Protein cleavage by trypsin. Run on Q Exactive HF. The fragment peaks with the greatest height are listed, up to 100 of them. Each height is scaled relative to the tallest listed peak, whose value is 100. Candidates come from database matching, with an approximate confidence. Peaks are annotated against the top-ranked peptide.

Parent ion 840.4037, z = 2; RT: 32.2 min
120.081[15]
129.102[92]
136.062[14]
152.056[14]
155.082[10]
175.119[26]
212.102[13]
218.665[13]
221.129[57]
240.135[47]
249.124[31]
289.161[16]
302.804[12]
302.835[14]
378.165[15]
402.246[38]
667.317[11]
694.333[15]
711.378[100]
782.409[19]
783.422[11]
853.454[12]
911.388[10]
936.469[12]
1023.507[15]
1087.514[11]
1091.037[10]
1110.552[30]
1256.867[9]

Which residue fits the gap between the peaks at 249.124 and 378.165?
They sit 129.041 apart, and that matches glutamate (E) (residue mass 129.043).

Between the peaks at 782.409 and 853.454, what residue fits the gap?
With a residue mass of 71.037, alanine (A) matches the gap of 71.045.

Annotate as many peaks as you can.
- 175.119: y1
- 402.246: y3
- 711.378: y6
- 782.409: y7
- 853.454: y8
- 1087.514: y10
- 249.124: b2
- 378.165: b3
- 1110.552: y11-CH4SO
- 221.129: a2
- 240.135: internal-AAP
- 120.081: imm. F

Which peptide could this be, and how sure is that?
TFEKSSM(ox)AAPPDNLR (high, 99%)

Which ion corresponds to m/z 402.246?
m/z 402.246 is due to y3, that is, the last 3 residues (NLR), charge 1+.

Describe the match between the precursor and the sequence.
The m/z calculates to 840.4065, so the error is -3.3 ppm.

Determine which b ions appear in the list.
b2 and b3.

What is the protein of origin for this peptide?
chitinase (CNMCM8927_000900, A0AAN5YJ33, Aspergillus lentulus), residues 283 to 297 (shared; other genes: 2).